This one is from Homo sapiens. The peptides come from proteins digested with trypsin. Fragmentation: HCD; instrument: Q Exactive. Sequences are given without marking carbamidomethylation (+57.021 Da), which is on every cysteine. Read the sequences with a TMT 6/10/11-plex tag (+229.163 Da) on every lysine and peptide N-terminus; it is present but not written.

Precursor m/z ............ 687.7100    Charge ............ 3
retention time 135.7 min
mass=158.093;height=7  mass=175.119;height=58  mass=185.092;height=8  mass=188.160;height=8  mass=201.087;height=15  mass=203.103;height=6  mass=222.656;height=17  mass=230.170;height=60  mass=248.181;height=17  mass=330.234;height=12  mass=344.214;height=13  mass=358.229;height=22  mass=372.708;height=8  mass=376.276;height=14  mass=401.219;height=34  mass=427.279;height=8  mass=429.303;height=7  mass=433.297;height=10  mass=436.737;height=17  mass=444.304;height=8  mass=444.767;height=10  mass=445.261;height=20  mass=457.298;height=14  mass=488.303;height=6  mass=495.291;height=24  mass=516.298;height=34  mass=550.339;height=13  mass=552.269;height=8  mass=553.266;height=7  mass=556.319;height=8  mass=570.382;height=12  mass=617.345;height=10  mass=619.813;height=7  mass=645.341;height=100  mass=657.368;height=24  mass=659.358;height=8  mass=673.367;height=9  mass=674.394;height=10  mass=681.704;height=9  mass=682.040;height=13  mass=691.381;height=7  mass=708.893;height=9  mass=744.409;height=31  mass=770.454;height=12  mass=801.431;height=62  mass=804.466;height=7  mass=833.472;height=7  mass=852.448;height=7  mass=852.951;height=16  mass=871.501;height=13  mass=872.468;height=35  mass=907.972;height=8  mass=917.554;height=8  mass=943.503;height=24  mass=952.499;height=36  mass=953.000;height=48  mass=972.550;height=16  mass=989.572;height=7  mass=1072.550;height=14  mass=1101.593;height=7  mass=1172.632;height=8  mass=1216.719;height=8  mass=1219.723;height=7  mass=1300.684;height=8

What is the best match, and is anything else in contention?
{"QSAEVGAAETTLTELRR": "99%"}

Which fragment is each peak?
[(645.34, "b4"), (801.43, "b6"), (230.17, "cleaved tag"), (175.12, "y1"), (872.47, "b7"), (516.30, "b3"), (744.41, "b5"), (657.37, "y5-NH3"), (495.29, "y8 2+"), (943.50, "b8"), (358.23, "b1"), (445.26, "b2"), (222.66, "y3 2+"), (972.55, "y8-NH3"), (201.09, "int(AE)"), (1072.55, "b9"), (682.04, "parent-NH3 3+"), (871.50, "y7-NH3"), (770.45, "y6-NH3"), (330.23, "a1"), (617.35, "a4"), (674.39, "y5"), (444.77, "y7 2+"), (708.89, "y13 2+"), (681.70, "parent-H2O 3+"), (556.32, "y4-NH3"), (427.28, "y3-NH3"), (185.09, "int(TT-H2O)"), (659.36, "y12 2+"), (1172.63, "y10-NH3"), (444.30, "y3"), (1300.68, "y12-NH3"), (852.45, "y16 2+"), (989.57, "y8"), (158.09, "y1-NH3"), (1101.59, "y9-NH3"), (203.10, "int(TT)"), (488.30, "a3")]